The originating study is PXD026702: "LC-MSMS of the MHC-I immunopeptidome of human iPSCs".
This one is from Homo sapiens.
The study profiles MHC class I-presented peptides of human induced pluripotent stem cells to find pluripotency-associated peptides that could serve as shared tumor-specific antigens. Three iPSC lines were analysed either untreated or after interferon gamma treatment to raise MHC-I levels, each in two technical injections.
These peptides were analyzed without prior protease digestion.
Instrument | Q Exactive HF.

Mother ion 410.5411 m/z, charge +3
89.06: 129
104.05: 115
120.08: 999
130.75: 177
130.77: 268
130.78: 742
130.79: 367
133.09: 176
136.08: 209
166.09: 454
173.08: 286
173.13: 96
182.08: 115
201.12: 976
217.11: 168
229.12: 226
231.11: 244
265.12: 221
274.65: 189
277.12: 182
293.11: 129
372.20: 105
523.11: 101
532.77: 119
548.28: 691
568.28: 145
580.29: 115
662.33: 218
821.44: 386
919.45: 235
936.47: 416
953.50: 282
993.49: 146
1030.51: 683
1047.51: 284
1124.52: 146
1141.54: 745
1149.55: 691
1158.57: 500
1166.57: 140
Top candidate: AQRPDNPREF
Confidence: firm
Mods: none | Elemental formula: C52H80N18O17 | Calculated mass: 1228.5949 Da | Backbone bonds with an ion: 5 of 9 | Protein match: Drebrin (DBN1, Q16643) | Order not shown by the fragments: R3-D5, P7-E9
Fragment annotation: 120.08 Imm-F; 1141.54 y9-NH3; 548.28 y4; 1030.51 y8; 1158.57 y9; 166.09 y1; 1047.51 b9-NH3; 662.33 y5; 274.65 y4++; 277.12 y2-H2O; 568.28 b5; 532.77 b9++; 580.29 int(PDNPR)